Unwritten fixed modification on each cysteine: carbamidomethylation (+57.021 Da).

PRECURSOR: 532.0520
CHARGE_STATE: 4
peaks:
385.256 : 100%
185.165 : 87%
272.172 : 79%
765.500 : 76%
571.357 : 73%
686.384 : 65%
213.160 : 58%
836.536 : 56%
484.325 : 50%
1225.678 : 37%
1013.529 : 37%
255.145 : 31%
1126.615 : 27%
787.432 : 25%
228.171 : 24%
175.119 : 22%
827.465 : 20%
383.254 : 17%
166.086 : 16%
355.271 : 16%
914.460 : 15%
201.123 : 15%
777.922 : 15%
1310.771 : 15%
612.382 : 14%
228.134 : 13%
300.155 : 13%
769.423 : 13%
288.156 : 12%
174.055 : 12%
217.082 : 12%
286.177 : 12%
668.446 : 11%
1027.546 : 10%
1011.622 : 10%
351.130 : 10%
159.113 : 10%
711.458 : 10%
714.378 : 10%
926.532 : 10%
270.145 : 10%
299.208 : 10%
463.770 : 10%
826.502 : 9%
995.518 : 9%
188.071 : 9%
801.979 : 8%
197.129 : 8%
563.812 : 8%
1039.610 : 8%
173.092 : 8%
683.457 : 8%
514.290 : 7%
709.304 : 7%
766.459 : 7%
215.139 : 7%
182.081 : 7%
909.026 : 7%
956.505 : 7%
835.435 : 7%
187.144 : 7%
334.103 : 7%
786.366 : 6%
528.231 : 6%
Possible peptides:
  VIVKKGDGEIEGLTDSVLPR 99%
Molecular formula: C93H161N25O31; Calculated monoisotopic mass: 2124.1790 Da; Matched intensity: 57%; Bonds covered: 11 of 19; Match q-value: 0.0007; Source protein: Small ribosomal subunit protein eS6 (rps-6, Q9NEN6); Protein positions: 112-131; Cleavage: one end was not made by the enzyme
Fragment annotation:
175.119: y1
185.165: a2
187.144: LT-28 internal
197.129: LT-18 internal
213.160: b2
215.139: LT internal
217.082: TD internal
228.171: VK internal
255.145: y2-17
272.172: y2
300.155: GEI internal
385.256: y3
463.770: b9^2
484.325: y4
571.357: y5
686.384: y6
769.423: y7-18
777.922: b15^2
787.432: y7
926.532: b9
1011.622: a10
1039.610: b10
1225.678: b12

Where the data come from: organism=Caenorhabditis elegans. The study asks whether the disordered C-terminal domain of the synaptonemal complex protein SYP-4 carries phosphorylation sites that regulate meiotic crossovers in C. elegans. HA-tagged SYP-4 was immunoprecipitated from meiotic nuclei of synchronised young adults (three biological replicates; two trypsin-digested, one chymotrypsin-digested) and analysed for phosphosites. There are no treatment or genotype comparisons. Experimental condition: strain: syp-4::ha(ie29); gfp::cosa-1(meIs8); genotype: HA-tagged SYP-4, GFP-tagged COSA-1; material: meiotic nuclei from germline; time: young adult (48 hours after L1); medium: peptone-enriched nematode growth medium with E. coli OP50; treatment: bait: anti-HA antibody (SYP-4::HA); extract: anti-HA immunoprecipitation, in-gel digestion. Cleavage enzyme: chymotrypsin.